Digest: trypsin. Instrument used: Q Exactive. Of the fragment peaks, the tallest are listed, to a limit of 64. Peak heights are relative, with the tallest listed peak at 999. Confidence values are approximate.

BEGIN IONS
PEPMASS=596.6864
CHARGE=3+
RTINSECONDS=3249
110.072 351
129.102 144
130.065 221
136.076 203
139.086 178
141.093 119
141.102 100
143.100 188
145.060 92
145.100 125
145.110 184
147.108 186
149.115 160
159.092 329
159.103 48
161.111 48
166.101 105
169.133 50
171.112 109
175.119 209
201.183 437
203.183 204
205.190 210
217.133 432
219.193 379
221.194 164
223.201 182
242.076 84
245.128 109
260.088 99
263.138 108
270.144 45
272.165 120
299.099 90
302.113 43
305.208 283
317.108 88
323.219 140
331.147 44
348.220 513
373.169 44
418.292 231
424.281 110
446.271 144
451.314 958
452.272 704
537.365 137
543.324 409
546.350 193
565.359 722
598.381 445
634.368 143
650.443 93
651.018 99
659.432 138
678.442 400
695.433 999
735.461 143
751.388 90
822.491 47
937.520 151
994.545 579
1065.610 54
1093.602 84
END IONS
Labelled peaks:
* 451.314 = y1 +K[+304.2054]
* 598.381 = y2 +F
* 695.433 = y3 +P
* 348.220 = y3²⁺
* 452.272 = b1 +[+304.2054]-F
* 565.359 = b2 +L
* 678.442 = b3 +I
* 735.461 = b4 +G
* 822.491 = b5 +S
* 937.520 = b6 +D
* 994.545 = b7 +G
* 1093.602 = b8 +V
* 424.281 = a1
* 537.365 = a2
* 650.443 = a3
* 1065.610 = a8
* 317.108 = internal GSDG
* 373.169 = internal IGSD
* 305.208 = whole tag
Sequence: [+304.2054]-FLIGSDGVPFK[+304.2054] (confidence 0.99)
Molecular formula: C71[13C]14H134N18[15N]2O21 | Precursor error: -3.9 ppm | Matched intensity: 47% | Backbone bonds with an ion: 10 of 10 | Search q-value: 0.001 | From protein: Glutathione peroxidase 1 (A0A1X8VCH5) | Protein positions: 87-97